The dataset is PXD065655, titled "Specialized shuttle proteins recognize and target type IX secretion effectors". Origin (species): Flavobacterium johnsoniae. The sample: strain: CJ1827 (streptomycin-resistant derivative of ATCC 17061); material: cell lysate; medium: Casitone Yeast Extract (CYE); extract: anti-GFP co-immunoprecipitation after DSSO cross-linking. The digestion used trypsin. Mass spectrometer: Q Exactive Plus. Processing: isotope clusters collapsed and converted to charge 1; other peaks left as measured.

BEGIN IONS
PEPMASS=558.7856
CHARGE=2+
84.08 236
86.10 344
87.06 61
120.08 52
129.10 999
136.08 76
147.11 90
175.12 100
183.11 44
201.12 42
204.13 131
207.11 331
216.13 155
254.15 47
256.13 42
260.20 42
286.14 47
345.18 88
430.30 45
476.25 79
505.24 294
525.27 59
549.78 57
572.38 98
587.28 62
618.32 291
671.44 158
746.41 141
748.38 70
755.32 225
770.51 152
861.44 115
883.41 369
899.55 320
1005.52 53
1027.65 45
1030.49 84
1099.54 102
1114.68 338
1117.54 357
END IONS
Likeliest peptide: (fo)-INDKLSQDR (highly likely, 85%)
Modified residues: formylation on the N-terminus | Monoisotopic mass: 1115.5571 Da | Share of listed intensity explained: 26% | Bond coverage: 5 of 8 | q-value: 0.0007
Peak labels: 86.10 (immonium L/I); 505.24 (y4); 618.32 (y5); 84.08 (immonium K-NH3); 746.41 (y6); 861.44 (y7); 175.12 (y1); 87.06 (immonium N); 549.78 (p-H2O++); 256.13 (b2)